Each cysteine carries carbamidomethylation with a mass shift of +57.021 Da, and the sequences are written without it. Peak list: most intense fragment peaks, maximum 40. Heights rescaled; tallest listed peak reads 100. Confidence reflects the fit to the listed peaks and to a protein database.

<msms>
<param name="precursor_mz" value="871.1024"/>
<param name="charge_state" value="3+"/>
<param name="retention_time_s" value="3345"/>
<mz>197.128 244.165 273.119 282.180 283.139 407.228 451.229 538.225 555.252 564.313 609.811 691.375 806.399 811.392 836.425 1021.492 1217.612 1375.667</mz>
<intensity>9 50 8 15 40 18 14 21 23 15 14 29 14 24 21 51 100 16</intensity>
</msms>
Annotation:
244.165: y2 +PK
407.228: y3 +Y
691.375: y6 +GNL
806.399: y7 +D
1021.492: y9 +SQ
1217.612: y11 +PV
273.119: b3 +SAN
555.252: b6 +PAN
836.425: b9 +PAI
538.225: b6-NH3
197.128: internal PV
282.180: internal PAI
283.139: internal ANP
451.229: internal PANPA
564.313: internal PANPAI
Hits:
- SANPANPAILSEASAPVSQDGNLYPK: very likely
Modified residues: none
Formula: C113H179N31O40
Mass error: -2.8 ppm
Intensity explained: 89%
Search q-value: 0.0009
Protein match: Syndecan binding protein (SDCBP, A0AAA9SP21)
Protein positions: 85-110
Measured neutral mass: 2610.285 Da
Cleavage: one end was not made by the enzyme

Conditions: Derived from Bos taurus. The sample: strain: TBL20 (BL20 infected with Theileria annulata Hissar); material: extracellular vesicles from culture supernatant; treatment: Theileria annulata infection; time: 12 hours conditioning; medium: RPMI with 20% EV-depleted fetal calf serum; extract: ultracentrifugation EV pellet, tryptic digest. Proteins were cut into peptides with trypsin. The instrument in this experiment was Q Exactive.